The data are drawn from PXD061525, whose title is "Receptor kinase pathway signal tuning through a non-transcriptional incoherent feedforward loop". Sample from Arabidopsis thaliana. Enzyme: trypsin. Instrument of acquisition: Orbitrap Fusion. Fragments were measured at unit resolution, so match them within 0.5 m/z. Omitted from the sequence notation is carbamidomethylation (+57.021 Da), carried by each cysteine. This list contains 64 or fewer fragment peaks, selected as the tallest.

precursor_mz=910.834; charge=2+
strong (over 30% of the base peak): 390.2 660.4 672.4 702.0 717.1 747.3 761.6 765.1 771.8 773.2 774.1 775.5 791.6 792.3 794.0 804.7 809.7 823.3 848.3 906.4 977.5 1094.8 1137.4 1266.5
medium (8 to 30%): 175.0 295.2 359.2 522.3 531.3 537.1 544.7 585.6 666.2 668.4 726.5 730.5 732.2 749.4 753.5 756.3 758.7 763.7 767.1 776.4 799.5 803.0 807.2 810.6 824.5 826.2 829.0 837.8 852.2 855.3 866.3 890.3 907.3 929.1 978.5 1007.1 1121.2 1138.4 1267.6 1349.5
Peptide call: EMM[+15.9949]M[+15.9949]ECAMDEGDLAR (0.70); alternatively EM[+15.9949]MM[+15.9949]ECAMDEGDLAR (0.30)
Precursor neutral mass: 1819.653 Da
Annotation for the first candidate:
y3: 359.2
b3-H2O: 390.2
y5: 531.3
y6: 660.4
b5-H2O: 666.2
y7: 775.5
y7 13C: 776.4
b6-H2O: 826.2
y8: 906.4
y8 13C: 907.3
y9: 977.5
y9 13C: 978.5
y10: 1137.4
y10 13C: 1138.4
y11: 1266.5
y11 13C: 1267.6